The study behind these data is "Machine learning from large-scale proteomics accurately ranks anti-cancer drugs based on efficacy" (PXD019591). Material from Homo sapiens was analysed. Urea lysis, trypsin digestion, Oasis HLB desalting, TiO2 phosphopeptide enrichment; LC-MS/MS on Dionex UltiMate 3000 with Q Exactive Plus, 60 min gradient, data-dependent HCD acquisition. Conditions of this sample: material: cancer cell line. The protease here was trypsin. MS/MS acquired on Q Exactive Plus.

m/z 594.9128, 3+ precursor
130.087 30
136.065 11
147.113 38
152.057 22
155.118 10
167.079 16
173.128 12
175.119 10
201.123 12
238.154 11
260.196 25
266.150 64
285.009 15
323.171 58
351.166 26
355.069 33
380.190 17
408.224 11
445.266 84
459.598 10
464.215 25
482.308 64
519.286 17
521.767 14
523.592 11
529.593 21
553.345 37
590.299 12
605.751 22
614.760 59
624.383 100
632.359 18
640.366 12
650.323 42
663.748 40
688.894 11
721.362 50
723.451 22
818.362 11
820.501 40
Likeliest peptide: (pyro)-QNS(ph)LHGS(ph)FHSADVLK
Confidence: fairly confident, 90%
Other contenders: none found
Error: -0.5 ppm | Backbone bonds with an ion: 3 of 14 | From protein: BMP-2-inducible protein kinase (BMP2K, Q9NSY1) | Location: 1105-1119 | Protein's organism: Homo sapiens | Observed mass: 1781.717 Da | Order taken from the database: Q1-H9, S10-V13
Ion assignments: y1-NH3 (130.087); y1 (147.113); y2 (260.196); y10-H3PO4(2+) (521.767); y11-H3PO4(2+) (590.299); y6 (632.359); b12-H3PO4(2+) (663.748)